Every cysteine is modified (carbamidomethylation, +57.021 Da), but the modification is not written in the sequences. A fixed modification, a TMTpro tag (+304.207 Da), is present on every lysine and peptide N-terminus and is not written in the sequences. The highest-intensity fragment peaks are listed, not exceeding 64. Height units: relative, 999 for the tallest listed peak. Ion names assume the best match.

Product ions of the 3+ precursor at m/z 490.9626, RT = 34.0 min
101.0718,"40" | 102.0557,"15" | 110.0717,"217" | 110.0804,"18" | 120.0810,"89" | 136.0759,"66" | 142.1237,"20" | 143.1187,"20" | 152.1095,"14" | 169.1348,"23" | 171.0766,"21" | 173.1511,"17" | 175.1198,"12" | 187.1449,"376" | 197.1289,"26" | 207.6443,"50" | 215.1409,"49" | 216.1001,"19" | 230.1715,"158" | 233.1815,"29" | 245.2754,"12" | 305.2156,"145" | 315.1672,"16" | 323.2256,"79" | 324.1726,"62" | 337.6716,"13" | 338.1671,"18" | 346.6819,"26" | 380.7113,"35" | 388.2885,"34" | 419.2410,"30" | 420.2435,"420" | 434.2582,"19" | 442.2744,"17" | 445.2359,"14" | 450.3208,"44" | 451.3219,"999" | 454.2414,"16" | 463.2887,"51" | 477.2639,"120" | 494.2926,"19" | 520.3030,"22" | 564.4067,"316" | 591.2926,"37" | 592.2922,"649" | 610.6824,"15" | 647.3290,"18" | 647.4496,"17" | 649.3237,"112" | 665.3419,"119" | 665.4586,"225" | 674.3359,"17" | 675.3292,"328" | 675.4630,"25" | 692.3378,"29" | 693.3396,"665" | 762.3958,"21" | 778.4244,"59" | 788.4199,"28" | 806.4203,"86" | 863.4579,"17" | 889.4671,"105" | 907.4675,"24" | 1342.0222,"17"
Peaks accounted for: y1 +K (451.3219) | y2 +L (564.4067) | y3 +T (665.4586) | b1 +D (420.2435) | b5 (806.4203) | b6 +T (907.4675) | y3-18 (647.4496) | b5-18 (788.4199) | b6-18 (889.4671) | tag ion (305.2156)
Proposed sequence: DLDASTLK 90%
Modified residues: only the fixed ones | Calculated monoisotopic mass: 1469.8587 Da | Precursor mass error: +5.0 ppm | From protein: E3 ubiquitin ligase TRIM40 (Trim40, Q3UWA4) | Residues: 210-217 | Neutral mass: 1469.866 Da

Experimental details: The sample analysed here came from Mus musculus. Sample details: material: medial prefrontal cortex. The proteins were cleaved with trypsin. Spectra were acquired on Orbitrap Fusion Lumos.